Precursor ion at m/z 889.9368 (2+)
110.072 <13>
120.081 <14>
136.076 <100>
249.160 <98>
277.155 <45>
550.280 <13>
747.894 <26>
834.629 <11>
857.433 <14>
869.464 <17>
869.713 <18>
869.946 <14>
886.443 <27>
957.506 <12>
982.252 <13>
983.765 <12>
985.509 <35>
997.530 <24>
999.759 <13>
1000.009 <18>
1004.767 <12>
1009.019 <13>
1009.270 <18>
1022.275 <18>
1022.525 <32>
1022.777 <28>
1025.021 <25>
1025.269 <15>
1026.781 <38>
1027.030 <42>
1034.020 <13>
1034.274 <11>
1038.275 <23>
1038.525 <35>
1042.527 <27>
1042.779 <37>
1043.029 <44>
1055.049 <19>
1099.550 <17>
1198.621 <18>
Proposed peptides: {"RGTGGVDTAAVGGVFDVSN": "70%"}
Explained peaks:
110.072 <13> (?)
120.081 <14> (immonium F)
136.076 <100> (?)
249.160 <98> (?)
277.155 <45> (?)
550.280 <13> (b13++)
747.894 <26> (?)
834.629 <11> (?)
857.433 <14> (?)
869.464 <17> (?)
869.713 <18> (?)
869.946 <14> (?)
886.443 <27> (b10+)
957.506 <12> (?)
982.252 <13> (?)
983.765 <12> (?)
985.509 <35> (b11+)
997.530 <24> (?)
999.759 <13> (?)
1000.009 <18> (?)
1004.767 <12> (?)
1009.019 <13> (?)
1009.270 <18> (?)
1022.275 <18> (?)
1022.525 <32> (?)
1022.777 <28> (?)
1025.021 <25> (?)
1025.269 <15> (?)
1026.781 <38> (?)
1027.030 <42> (?)
1034.020 <13> (?)
1034.274 <11> (?)
1038.275 <23> (?)
1038.525 <35> (?)
1042.527 <27> (b12+)
1042.779 <37> (?)
1043.029 <44> (?)
1055.049 <19> (?)
1099.550 <17> (b13+)
1198.621 <18> (b14+)

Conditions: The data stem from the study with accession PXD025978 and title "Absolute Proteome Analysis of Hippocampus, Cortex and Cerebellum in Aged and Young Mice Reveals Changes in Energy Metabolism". Biological source: Mus musculus. Label-free total protein approach proteomics comparing young (1 month) and aged (22 month) mouse brains. Hippocampus, frontal cortex and cerebellum from five animals per age group were analysed to assess age-related changes in energy metabolism and neurotransmission proteins. Experimental condition: strain: C57BL/10J; extract: SDS lysate, MED FASP LysC and trypsin digest. Protein digestion was performed with trypsin. Mass spectrometer Q Exactive HF, fragmentation HCD.